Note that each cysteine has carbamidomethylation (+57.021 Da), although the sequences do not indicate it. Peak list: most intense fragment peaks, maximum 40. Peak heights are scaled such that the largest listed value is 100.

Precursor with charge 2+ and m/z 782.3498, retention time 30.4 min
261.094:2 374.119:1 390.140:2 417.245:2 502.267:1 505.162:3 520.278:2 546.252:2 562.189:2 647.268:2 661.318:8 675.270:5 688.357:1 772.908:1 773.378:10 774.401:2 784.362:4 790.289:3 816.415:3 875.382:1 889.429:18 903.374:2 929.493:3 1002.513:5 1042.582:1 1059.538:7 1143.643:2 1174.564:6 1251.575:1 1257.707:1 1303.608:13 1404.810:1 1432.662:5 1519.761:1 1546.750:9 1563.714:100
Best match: MEEDGLDIDELER
Estimated probability: 0.99
Chemical formula: C63H102N16O28S | Theoretical neutral mass: 1562.6770 Da | Precursor mass error: +5.1 ppm | Backbone bonds with an ion: 9 of 12 | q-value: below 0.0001 | Observed mass: 1562.685 Da
Marked peaks:
261.09  b2
374.12  int(EED)
390.14  b3
417.25  y3
505.16  b4
562.19  b5
661.32  y5
675.27  b6
774.40  y6
790.29  b7
875.38  a8
889.43  y7
903.37  b8
1002.51  y8
1059.54  y9
1174.56  y10
1303.61  y11
1432.66  y12
Likely co-fragmented peptide: TGFITILQNHYVR (2+), giving b5 520.28, y5 688.36, y6 816.42, y7 929.49, y8 1042.58

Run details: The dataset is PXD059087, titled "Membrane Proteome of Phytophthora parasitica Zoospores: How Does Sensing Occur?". The sample was obtained from Phytophthora nicotianae. Sample details: material: zoospore flagella membrane fraction; time: zoospore stage; medium: V8 liquid medium, then 2% water agar for 7 days, zoospores released in water; extract: membrane-enriched (Mem-PER), SDS-PAGE gel band in-gel tryptic digest. The digestion used trypsin. Measurements were performed with timsTOF Pro as the instrument.